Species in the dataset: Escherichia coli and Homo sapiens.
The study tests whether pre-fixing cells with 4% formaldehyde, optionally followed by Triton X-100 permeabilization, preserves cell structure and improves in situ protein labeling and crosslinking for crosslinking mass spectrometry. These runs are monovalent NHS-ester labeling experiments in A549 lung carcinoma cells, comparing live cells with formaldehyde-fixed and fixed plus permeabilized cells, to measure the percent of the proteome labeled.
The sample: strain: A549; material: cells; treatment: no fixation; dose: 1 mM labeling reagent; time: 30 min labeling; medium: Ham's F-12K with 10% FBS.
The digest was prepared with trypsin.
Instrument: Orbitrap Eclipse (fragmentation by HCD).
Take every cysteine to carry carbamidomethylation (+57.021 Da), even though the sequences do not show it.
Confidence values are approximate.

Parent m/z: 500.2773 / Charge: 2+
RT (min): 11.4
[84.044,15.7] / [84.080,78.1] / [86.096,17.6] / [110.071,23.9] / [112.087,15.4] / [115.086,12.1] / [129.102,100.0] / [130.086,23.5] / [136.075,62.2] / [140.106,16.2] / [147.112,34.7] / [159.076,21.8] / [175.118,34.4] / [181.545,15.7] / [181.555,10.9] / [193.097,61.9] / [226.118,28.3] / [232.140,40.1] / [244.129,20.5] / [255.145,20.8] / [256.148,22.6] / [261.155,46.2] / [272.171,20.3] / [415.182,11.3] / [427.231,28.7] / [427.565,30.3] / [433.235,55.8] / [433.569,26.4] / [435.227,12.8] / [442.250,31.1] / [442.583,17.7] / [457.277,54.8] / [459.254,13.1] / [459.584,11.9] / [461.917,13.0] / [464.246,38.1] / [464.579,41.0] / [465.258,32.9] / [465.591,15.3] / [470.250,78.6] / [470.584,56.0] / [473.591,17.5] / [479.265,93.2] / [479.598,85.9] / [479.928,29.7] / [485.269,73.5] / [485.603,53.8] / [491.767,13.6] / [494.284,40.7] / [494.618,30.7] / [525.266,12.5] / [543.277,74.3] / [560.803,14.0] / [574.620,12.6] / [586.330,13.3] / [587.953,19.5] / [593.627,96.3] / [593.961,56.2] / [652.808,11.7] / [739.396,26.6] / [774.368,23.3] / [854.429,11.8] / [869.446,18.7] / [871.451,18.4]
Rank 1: KDK[+56.0262]DPVNK
ID confidence: 85%
Molecular formula: C43H74N12O15
Theoretical neutral mass: 998.5397 Da
Precursor error: +0.4 ppm
Intensity explained: 25%
Protein: Small ribosomal subunit protein eS25 (RPS25, P62851)
Protein's organism: Homo sapiens
Residues whose order the peaks leave open: K3-D4, P5-V6
Assignments:
ion	m/z
imm K-NH3	84.080
y1-H2O	129.102
y1-NH3	130.086
y1	147.112
b2-H2O	226.118
b2	244.129
y2	261.155
y4	457.277
p-NH3(2+)	491.767
b4-H2O	525.266
b4	543.277
b6	739.396
y7-NH3	854.429
y7	871.451